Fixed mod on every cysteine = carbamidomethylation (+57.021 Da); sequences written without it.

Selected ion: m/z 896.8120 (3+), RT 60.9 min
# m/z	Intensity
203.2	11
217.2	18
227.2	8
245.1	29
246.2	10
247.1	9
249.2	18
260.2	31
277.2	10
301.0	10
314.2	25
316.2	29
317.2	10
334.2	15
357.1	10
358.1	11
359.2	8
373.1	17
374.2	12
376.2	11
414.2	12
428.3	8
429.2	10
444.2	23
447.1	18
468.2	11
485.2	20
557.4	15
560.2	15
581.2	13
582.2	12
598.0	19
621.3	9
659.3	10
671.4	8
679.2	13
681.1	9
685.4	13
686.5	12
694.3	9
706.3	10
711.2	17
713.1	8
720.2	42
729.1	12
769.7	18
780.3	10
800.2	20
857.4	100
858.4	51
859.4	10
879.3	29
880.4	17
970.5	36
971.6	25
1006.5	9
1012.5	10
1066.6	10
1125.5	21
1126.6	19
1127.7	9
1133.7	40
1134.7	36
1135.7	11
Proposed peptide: TTMILVTHDIDESVYLGNELAILK
Probability: 99%
Molecular formula: C120H198N28O39S
Theoretical neutral mass: 2687.4092 Da
Precursor error: +1.9 ppm
Intensity explained: 52%
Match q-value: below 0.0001
From protein: Aliphatic sulfonates import ATP-binding protein SsuB (ssuB, P97027)
Position in protein: 182-205
Taxon: Bacillus subtilis
Order taken from the database: T7-D9, D11-E12, N18-E19, L23-K24
Ions assigned:
mz,ion
260.2,y2
373.1,y3
444.2,y4
557.4,y5
800.2,y7
857.4,y8
970.5,y9
1133.7,y10
203.2,b2
334.2,b3
447.1,b4
560.2,b5
659.3,b6
1012.5,b9
1125.5,b10
685.4,b12 2+
729.1,b13 2+
1066.6,b19 2+
879.3,b8-H2O
429.2,b4-H2O or y8 2+
858.4,y8 isotope
880.4,b8-H2O isotope
971.6,y9 isotope
1134.7,y10 isotope

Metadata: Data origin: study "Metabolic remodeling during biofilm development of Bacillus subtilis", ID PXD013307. The sample was sourced from Bacillus subtilis subsp. subtilis NCIB 3610 = ATCC 6051 = DSM 10. Sample conditions: strain: NCIB 3610; material: pellicle biofilm cells; time: 28 h. Digestion of the proteins employed trypsin. The method of fragmentation was HCD. Fragment m/z values are accurate only to about 0.5.